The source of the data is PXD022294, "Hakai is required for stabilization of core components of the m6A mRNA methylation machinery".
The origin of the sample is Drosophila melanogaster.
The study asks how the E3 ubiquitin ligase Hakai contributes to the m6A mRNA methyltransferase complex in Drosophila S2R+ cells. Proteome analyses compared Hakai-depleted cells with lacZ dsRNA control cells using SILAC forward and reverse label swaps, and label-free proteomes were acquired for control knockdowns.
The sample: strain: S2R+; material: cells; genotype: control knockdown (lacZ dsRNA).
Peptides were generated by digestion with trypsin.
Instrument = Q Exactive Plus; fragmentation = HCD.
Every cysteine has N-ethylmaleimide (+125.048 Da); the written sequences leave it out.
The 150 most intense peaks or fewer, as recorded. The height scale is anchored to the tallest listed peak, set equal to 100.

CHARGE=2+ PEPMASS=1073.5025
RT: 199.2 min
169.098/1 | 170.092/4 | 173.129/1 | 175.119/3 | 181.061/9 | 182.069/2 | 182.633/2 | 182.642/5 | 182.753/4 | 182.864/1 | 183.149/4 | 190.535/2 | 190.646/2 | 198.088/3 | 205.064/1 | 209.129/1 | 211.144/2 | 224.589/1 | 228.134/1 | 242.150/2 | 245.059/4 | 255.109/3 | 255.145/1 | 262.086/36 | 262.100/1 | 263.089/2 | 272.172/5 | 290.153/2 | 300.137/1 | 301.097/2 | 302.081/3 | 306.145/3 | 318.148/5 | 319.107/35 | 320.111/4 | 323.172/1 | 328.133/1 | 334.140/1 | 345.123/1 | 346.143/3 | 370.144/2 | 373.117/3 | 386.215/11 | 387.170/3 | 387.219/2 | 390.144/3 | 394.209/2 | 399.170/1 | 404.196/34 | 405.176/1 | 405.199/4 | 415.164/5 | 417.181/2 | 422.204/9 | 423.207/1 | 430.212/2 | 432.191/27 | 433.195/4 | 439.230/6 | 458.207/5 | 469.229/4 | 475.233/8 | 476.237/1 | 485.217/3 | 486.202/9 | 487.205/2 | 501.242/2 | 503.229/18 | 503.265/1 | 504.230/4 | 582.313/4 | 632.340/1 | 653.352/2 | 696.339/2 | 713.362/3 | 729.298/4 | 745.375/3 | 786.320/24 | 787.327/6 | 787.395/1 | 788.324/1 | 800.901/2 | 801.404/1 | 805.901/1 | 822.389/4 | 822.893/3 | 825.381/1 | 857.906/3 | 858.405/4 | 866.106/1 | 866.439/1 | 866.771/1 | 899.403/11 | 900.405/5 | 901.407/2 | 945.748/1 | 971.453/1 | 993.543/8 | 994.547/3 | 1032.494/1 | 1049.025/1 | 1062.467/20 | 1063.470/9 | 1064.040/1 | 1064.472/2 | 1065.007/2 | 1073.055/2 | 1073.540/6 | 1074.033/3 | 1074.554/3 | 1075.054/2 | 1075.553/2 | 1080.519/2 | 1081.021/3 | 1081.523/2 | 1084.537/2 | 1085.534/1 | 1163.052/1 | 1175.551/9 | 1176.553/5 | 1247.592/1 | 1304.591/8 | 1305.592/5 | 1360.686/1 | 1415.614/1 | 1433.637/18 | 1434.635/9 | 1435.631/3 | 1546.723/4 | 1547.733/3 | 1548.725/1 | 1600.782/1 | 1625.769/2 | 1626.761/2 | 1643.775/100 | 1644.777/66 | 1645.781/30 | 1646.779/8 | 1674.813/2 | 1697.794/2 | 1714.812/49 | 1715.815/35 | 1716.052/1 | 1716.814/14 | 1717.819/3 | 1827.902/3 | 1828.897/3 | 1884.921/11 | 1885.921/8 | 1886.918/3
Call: NM(+15.99)GIAPIEEIYLGCDNPR
Match probability: 0.99
Modifications: oxidation on M2; Calculated mass: 2144.9871 Da; Matched intensity: 84%; Bond coverage: 16 of 17; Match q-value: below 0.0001; Measured neutral mass: 2144.990 Da
Matched peaks: 169.098 = int(AP); 175.119 = y1; 183.149 = int(PI-CO); 198.088 = b2-CH4SO; 205.064 = int(M(+15.99)G); 211.144 = int(PI); 242.150 = int(GIA); 245.059 = b2-NH3; 255.109 = b3-CH4SO; 255.145 = y2-NH3; 262.086 = b2; 263.089 = b2 isotope; 272.172 = y2; 301.097 = b3-H2O; 302.081 = b3-NH3; 318.148 = int(M(+15.99)GI); 319.107 = b3; 320.111 = b3 isotope; 386.215 = y3; 387.219 = y3 isotope; 399.170 = int(LGC); 404.196 = a4; 405.199 = a4 isotope; 415.164 = b4-NH3; 432.191 = b4; 433.195 = b4 isotope; 439.230 = b5-CH4SO; 469.229 = int(PIEE); 475.233 = a5; 476.237 = a5 isotope; 485.217 = b5-H2O; 486.202 = b5-NH3; 487.205 = b5-NH3 isotope; 501.242 = y4; 503.229 = b5; 504.230 = b5 isotope; 582.313 = int(PIEEI); 696.339 = b7-NH3; 713.362 = b7; 729.298 = y5; 745.375 = int(PIEEIY); 786.320 = y6; 787.327 = y6 isotope; 788.324 = y6 2nd isotope; 822.389 = y13 2+; 822.893 = y13 2+ isotope; 825.381 = b8-NH3; 857.906 = y14 2+; 858.405 = y14 2+ isotope; 899.403 = y7; 900.405 = y7 isotope; 901.407 = y7 2nd isotope; 971.453 = b9; 1062.467 = y8; 1063.470 = y8 isotope; 1064.472 = y8 2nd isotope; 1084.537 = b10; 1085.534 = b10 isotope; 1175.551 = y9; 1176.553 = y9 isotope; 1247.592 = b11; 1304.591 = y10; 1305.592 = y10 isotope; 1360.686 = b12; 1433.637 = y11; 1434.635 = y11 isotope; 1435.631 = y11 2nd isotope; 1546.723 = y12; 1547.733 = y12 isotope; 1548.725 = y12 2nd isotope; 1625.769 = y13-H2O; 1626.761 = y13-H2O isotope; 1643.775 = y13; 1644.777 = y13 isotope; 1645.781 = y13 2nd isotope; 1646.779 = y13 3rd isotope; 1697.794 = y14-NH3; 1714.812 = y14; 1715.815 = y14 isotope; 1716.814 = y14 2nd isotope; 1717.819 = y14 3rd isotope; 1827.902 = y15; 1828.897 = y15 isotope; 1884.921 = y16; 1885.921 = y16 isotope; 1886.918 = y16 2nd isotope